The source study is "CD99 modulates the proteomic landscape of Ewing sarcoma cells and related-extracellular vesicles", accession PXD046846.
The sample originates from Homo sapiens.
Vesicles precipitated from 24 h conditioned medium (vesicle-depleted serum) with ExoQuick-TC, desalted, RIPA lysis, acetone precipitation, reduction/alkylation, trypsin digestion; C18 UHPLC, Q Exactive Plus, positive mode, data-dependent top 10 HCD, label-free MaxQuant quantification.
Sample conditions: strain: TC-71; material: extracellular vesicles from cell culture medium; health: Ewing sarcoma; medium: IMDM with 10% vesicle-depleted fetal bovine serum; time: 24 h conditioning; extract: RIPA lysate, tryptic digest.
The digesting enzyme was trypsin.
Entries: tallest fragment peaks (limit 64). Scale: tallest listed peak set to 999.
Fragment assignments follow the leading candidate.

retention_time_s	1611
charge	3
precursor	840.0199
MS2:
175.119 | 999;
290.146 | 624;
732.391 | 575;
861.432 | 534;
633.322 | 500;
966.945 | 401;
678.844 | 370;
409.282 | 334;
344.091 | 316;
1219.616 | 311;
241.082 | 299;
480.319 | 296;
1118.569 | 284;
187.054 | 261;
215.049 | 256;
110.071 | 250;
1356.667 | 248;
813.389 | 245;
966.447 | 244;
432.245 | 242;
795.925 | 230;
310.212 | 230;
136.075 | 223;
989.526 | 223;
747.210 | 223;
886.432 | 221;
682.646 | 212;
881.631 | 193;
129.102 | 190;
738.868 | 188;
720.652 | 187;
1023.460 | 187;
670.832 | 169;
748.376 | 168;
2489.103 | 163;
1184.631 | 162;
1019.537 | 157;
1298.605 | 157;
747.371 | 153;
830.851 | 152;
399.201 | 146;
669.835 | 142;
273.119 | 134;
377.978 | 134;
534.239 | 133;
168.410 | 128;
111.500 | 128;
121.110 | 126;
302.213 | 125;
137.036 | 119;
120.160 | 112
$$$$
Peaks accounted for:
ion	m/z
y1	175.119
y2	290.146
y5	633.322
y6	732.391
y7	861.432
y8	989.526
y9	1118.569
y10	1219.616
y11	1356.667
y11(2+)	678.844
y12(2+)	747.371
y14(2+)	886.432
y15(2+)	966.447
y16(2+)	1023.460
b2	215.049
b3	344.091
b6	747.210
y2-NH3	273.119
y11-H2O(2+)	669.835
a2	187.054
Imm-H	110.071
y15(2+) 13C	966.945
Suggested sequence: C(pyrocam)AEENC(cam)FMHHTEKEVTLEDR (0.75)
Neutral mass: 2517.038 Da